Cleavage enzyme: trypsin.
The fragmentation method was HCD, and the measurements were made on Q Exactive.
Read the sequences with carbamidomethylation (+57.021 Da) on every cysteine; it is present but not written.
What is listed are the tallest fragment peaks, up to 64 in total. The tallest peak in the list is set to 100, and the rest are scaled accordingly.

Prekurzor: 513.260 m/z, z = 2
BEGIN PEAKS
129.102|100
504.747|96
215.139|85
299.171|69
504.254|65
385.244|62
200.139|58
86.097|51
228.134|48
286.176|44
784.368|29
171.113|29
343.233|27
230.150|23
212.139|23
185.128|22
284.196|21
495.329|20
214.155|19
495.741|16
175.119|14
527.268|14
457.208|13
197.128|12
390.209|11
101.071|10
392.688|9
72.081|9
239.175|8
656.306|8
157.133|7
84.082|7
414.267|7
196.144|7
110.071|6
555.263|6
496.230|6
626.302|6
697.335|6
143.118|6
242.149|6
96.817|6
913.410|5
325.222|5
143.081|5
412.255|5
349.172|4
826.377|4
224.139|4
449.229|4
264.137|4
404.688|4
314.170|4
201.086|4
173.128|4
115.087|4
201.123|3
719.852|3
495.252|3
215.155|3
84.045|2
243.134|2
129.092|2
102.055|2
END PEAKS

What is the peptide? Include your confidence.
QLGAEHSQR
How sure: 99%

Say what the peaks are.
p-NH3^2 504.747; b_3 299.171; p-H2O^2 504.254; L/I immonium 86.097; y_7 784.368; a_2 214.155; y_1 175.119; y_4 527.268; y_3 390.209; a_1 101.071; y_7^2 392.688; y_5 656.306; H immonium 110.071; b_2 242.149; b_2-H2O 224.139; y_8^2 449.229; y_4^2 264.137; E-H2O immonium 84.045; E immonium 102.055

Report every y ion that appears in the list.
y1, y3, y4, y5, y7 and y8.

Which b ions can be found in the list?
b2 and b3.

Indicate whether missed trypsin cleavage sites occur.
No, none.

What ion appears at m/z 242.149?
What appears at m/z 242.149 is b_2, namely the first 2 residues (QL), charge 1+.